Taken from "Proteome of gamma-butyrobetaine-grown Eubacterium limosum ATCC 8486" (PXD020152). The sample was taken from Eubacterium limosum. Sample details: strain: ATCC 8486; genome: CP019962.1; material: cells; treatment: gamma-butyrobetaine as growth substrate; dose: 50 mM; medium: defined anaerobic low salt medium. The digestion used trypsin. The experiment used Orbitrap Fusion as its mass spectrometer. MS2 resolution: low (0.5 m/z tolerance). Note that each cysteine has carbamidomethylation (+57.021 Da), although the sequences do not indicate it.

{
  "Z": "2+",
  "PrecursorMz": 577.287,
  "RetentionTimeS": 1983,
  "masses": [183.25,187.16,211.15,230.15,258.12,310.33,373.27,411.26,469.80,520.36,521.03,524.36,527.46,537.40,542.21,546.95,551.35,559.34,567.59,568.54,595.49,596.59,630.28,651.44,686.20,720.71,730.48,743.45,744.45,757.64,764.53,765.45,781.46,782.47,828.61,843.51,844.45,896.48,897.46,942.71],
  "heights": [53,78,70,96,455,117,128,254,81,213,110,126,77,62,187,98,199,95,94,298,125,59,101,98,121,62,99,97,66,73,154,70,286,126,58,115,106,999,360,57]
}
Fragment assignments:
230.15 → a_2
258.12 → b_2
310.33 → y_2
373.27 → b_3
411.26 → y_3
524.36 → y_4
559.34 → b_4
568.54 → p-H2O 2+
595.49 → y_5
596.59 → y_5 isotope
630.28 → b_5
743.45 → b_6
764.53 → y_6-NH3
765.45 → y_6-NH3 isotope
781.46 → y_6
782.47 → y_6 isotope
844.45 → b_7
896.48 → y_7
897.46 → y_7 isotope
Sequences that fit:
1) AWDWALTYK (confident, 99%)
Chemical formula: C57H76N12O14
Theoretical neutral mass: 1152.5604 Da
Protein match: Valine--tRNA ligase (valS, A0A6N3GAX4)
Location: 118-126
Organism: Eubacterium limosum
Observed mass: 1152.559 Da